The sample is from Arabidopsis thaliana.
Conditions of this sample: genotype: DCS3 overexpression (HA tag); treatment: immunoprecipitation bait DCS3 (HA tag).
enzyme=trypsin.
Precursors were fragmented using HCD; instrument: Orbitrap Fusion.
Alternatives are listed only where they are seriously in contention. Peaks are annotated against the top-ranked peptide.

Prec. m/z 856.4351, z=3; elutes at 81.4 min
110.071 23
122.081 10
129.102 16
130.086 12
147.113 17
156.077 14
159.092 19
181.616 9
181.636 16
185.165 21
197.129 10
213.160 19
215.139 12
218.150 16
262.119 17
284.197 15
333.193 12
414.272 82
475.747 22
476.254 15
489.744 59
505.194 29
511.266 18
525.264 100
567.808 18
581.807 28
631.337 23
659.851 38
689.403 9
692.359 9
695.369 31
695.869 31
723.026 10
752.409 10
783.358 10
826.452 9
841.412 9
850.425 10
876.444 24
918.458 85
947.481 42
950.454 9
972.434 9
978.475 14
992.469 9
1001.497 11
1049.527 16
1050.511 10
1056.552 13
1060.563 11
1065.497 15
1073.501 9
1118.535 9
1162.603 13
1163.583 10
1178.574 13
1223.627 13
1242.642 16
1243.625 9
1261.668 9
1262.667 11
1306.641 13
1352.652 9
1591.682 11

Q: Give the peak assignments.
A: 147.113 [y1 +K], 218.150 [y2 +A], 414.272 [y4 +PV], 692.359 [y6 +YD], 918.458 [y8 +PE], 1065.497 [y9 +M[+15.9949]], 1178.574 [y10 +L], 1306.641 [y12 +GA], 213.160 [b2 +LV], 284.197 [b3 +A], 841.412 [b8], 978.475 [b9 +H], 489.744 [b9++], 1049.527 [b10 +A], 525.264 [b10++], 1162.603 [b11 +L], 581.807 [b11++], 1261.668 [b12 +V], 631.337 [b12++], 659.851 [b13++ +G], 695.369 [b14++ +A], 129.102 [y1-H2O], 130.086 [y1-NH3], 1001.497 [y9-CH4SO], 1242.642 [y12-CH4SO], 185.165 [a2], 850.425 [prec-H2O+++], 197.129 [internal PV], 505.194 [internal PEYD], 110.071 [immonium H], 695.869 [b14++ isotope], 1262.667 [b12 isotope]

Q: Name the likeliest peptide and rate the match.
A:
#1 LVAYHEAGHALVGALM[+15.9949]PEYDPVAK (prob. 99%)